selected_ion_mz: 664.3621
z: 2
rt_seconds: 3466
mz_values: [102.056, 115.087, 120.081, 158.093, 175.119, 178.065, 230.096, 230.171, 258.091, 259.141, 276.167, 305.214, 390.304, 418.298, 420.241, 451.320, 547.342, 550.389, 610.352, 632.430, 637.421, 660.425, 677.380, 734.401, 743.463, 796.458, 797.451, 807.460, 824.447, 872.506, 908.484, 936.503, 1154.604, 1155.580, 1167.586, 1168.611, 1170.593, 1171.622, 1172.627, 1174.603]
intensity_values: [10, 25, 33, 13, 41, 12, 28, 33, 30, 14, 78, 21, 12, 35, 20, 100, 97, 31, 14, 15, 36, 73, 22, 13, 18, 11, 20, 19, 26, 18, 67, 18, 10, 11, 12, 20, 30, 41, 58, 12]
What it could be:
1. [+304.2071]-DLSGFVETR: near certain
PTMs: a TMTpro tag on the N-terminus | Calculated monoisotopic mass: 1326.7104 Da | Precursor mass error: -0.6 ppm | Cleavages seen: 5 of 8 | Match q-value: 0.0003 | Precursor neutral mass: 1326.710 Da
Assigned peaks:
102.056 → imm(E)
120.081 → imm(F)
158.093 → y1-NH3
175.119 → y1
259.141 → y2-NH3
276.167 → y2
305.214 → whole tag
420.241 → b1
677.380 → b4
796.458 → a5
824.447 → b5
908.484 → y8
Likely interfering peptide: [+304.2071]-LEIM[+15.9949]EPC[+57.0215]C[+57.0215]SVK[+304.2071] (3+, m/z 664.02): y1 451.320, b2 547.342, y2 550.389, y3 637.421, b3 660.425, y4 797.451, b4 807.460, b5 936.503

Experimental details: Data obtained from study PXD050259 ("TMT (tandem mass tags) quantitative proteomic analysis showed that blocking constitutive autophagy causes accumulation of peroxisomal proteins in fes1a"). Sample organism: Arabidopsis thaliana. Conditions of this sample: material: seedlings; medium: MS solid medium. Digested with trypsin. Fragment spectra were generated by HCD and measured on Q Exactive HF.